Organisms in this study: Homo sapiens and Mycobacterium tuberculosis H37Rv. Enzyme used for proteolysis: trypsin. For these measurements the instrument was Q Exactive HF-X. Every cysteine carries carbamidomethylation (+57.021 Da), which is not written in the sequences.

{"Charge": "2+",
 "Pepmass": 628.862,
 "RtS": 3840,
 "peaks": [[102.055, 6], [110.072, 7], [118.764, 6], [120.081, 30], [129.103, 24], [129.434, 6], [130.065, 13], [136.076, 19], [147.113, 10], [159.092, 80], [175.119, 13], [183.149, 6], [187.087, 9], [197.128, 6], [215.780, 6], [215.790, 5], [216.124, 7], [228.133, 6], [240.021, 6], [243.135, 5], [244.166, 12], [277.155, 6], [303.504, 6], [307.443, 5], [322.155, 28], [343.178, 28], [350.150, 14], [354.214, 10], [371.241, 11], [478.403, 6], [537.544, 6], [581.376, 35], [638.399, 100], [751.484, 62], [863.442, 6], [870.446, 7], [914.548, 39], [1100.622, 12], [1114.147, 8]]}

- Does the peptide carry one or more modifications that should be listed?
  No, nothing to report.

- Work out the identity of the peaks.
  129.103: a2, 136.076: imm(Y), 159.092: imm(W), 175.119: y1, 197.128: int(PV), 277.155: int(YL), 322.155: int(WY-28), 343.178: b3, 350.150: int(WY), 354.214: y3-17, 371.241: y3, 581.376: y5, 638.399: y6, 751.484: y7, 914.548: y8, 1100.622: y9

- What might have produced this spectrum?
  GVWYLGPLPVR - 99%

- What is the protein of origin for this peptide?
  Phosphatidylglycerol--prolipoprotein diacylglyceryl transferase (lgt, P9WK93, Mycobacterium tuberculosis), residues 14 to 24.

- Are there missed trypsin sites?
  Count: 0.

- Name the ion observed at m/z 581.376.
  m/z 581.376, ion y5, the last 5 residues (PLPVR), charge 1+.

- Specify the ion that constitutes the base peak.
  At m/z 638.399 the ion is y6, which denotes the last 6 residues (GPLPVR), charge 1+.